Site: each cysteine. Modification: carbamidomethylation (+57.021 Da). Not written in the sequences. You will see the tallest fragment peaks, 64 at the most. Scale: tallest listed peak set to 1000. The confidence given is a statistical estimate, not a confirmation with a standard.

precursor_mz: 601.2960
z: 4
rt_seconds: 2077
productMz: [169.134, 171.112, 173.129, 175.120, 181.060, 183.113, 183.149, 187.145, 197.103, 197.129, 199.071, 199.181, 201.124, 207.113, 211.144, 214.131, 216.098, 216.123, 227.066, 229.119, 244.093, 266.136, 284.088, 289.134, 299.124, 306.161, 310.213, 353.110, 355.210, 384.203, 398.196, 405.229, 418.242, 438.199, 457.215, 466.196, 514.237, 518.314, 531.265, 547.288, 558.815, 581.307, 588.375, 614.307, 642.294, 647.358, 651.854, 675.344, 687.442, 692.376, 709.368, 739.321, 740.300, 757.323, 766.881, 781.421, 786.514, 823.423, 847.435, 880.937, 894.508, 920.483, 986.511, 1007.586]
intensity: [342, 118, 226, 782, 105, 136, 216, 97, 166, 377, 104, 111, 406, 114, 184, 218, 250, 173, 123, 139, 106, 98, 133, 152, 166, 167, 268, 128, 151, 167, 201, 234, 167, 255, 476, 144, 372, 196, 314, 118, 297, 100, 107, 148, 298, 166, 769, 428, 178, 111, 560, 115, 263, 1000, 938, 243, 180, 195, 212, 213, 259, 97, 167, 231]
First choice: GRQDGQDLDDWLRAEEIVMR
Match probability: 99%
Mods: none
Chemical formula: C100H160N32O35S
Monoisotopic mass: 2401.1445 Da
Error: +4.3 ppm
Source protein: DUF2934 domain-containing protein (NITMOv2_2963, A0A0K2GEJ1)
Species: Nitrospira moscoviensis
Precursor neutral mass: 2401.155 Da
Peak annotations: 175.120 = y1; 197.103 = b2-NH3; 201.124 = internal DL-CO; 214.131 = b2; 216.098 = internal QD-CO; 229.119 = internal DL; 244.093 = internal QD; 289.134 = y2-NH3; 306.161 = y2; 405.229 = y3; 457.215 = b4; 514.237 = b5; 518.314 = y4; 558.815 = y9^2; 642.294 = b6; 647.358 = y5; 651.854 = y10^2; 709.368 = y11^2; 740.300 = b7-NH3; 757.323 = b7; 766.881 = y12^2; 823.423 = y13^2; 847.435 = y7; 880.937 = y14^2; 986.511 = y8-NH3

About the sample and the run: The sample under study is from Nitrospira moscoviensis. Experimental condition: strain: M-1; genome: NZ_CP011801.1; material: cells; medium: NOB mineral salts medium with nitrite; setting: membrane bioreactor, steady state; extract: membrane protein fraction (DDM solubilised). Proteins were subjected to digestion with trypsin. Spectra from Q Exactive.